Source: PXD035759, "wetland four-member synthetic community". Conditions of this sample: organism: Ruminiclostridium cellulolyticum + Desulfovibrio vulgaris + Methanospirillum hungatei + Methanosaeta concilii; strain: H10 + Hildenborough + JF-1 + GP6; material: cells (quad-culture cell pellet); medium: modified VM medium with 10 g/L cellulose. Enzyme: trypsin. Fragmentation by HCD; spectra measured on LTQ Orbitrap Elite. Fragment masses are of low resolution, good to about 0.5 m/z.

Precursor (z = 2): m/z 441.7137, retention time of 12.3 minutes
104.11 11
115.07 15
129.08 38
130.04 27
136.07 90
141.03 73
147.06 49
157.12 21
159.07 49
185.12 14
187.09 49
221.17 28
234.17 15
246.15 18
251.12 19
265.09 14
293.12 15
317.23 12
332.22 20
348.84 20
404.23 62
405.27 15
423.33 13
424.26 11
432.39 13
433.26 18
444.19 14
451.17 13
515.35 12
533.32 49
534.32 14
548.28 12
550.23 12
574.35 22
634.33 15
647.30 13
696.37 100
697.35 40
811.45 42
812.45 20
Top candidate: ADYESAVK (firm, 99%)
PTMs: none
Chemical formula: C38H59N9O15
Theoretical neutral mass: 881.4131 Da
Precursor mass error: -0.2 ppm
Explained intensity: 64%
Protein's organism: Ruminiclostridium cellulolyticum
Order not shown by the fragments: none
Ions assigned: 147.06 y1+ | 246.15 y2+ | 317.23 y3+ | 404.23 y4+ | 533.32 y5+ | 696.37 y6+ | 348.84 y6++ | 811.45 y7+ | 187.09 b2+ | 129.08 y1-H2O+ | 332.22 b3-H2O+ | 548.28 b5-H2O+ | 159.07 a2+ | 451.17 a4+ | 136.07 immonium Y | 405.27 y4+ 13C | 534.32 y5+ 13C | 697.35 y6+ 13C | 812.45 y7+ 13C